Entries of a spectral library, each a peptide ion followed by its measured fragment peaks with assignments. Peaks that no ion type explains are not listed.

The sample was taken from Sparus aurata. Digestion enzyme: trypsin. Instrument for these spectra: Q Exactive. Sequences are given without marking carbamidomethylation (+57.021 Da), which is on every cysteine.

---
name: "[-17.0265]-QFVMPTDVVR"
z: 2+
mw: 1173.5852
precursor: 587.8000
MZ: [84.045, 88.039, 101.071, 104.053, 120.080, 171.112, 175.118, 199.106, 231.111, 259.106, 274.186, 314.133, 330.179, 343.693, 358.174, 373.254, 413.202, 488.280, 668.369, 669.356, 686.379, 817.419]
rel: [168, 26, 107, 375, 284, 34, 161, 27, 32, 28, 28, 52, 134, 199, 295, 118, 29, 51, 46, 33, 999, 79]
ann: ["a1", "imm D", "imm Q", "imm M", "imm F", "int PT-CO", "y1", "int PT", "a2", "b2", "y2", "int PTD", "a3", "y6++", "b3", "y3", "int PTDV", "y4", "y6-H2O", "y6-NH3", "y6", "y7"]
Reliability: 99%